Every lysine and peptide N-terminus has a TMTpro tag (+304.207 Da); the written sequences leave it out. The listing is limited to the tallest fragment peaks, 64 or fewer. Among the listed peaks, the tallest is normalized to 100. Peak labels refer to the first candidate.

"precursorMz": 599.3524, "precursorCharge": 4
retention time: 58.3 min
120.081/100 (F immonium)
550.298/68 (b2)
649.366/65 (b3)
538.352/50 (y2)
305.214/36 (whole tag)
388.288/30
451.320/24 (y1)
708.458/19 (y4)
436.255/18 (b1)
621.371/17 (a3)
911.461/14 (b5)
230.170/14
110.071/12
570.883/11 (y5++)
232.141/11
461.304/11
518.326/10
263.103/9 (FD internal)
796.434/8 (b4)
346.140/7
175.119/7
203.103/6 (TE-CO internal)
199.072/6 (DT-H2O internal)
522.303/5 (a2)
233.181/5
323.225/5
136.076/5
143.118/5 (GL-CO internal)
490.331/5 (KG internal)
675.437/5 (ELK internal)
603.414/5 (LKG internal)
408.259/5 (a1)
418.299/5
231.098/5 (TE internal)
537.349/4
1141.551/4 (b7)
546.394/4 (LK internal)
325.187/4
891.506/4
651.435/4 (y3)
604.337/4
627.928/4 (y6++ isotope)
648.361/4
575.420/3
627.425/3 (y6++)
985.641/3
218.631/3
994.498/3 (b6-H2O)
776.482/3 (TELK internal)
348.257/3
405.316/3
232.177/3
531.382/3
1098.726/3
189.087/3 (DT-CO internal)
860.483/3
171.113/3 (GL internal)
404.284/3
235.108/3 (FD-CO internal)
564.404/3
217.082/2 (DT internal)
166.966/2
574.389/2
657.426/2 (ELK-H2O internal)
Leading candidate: MNVFDTELKGLSK
How sure: confident
PTMs: only the fixed ones; Theoretical neutral mass: 2393.3810 Da; Precursor error: -0.2 ppm; Bonds covered: 11 of 12; Source protein: Sarcoplasmic/endoplasmic reticulum calcium ATPase 2 (ATP2A2, P16615); Position in protein: 452-464; Organism: Homo sapiens; Stretches of unproven order: T6-E7

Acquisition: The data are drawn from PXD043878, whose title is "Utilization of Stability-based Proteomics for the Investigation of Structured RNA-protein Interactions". Organism of origin: Homo sapiens. Digestion: trypsin. Peptides were fragmented with HCD and the spectra were recorded on Orbitrap Exploris 480.